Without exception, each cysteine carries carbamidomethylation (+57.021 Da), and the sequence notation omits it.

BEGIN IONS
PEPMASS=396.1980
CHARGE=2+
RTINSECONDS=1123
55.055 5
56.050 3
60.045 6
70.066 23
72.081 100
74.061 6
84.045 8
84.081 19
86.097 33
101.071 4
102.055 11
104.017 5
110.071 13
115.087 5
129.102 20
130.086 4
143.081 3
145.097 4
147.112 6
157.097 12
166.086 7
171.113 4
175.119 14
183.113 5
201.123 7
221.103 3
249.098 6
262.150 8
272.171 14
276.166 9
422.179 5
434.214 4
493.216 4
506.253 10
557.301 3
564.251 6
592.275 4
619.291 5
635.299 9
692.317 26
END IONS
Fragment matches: 72.08 immonium V, 74.06 immonium T, 84.05 immonium E-H2O, 102.06 immonium E, 129.10 a2, 157.10 b2, 175.12 y1, 276.17 y2, 506.25 y4, 635.30 y5, 692.32 y6
Likeliest peptide: VGETETR
Est. probability: 99%
Formula: C31H54N10O14
Monoisotopic mass: 790.3821 Da
Backbone bonds with an ion: 5 of 6
Taxon: Mus musculus
Residues whose order the peaks leave open: T4-E5

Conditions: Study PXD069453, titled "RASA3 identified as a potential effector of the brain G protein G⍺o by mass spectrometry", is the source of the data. The sample under study is from Mus musculus. Sample conditions: material: whole brain lysate immunoprecipitate; treatment: anti-Gαo IP, GDP; dose: 100 µM nucleotide; extract: gel plug in-gel tryptic digest. Proteins were proteolysed with trypsin. Measurements were performed with Q Exactive Plus as the instrument.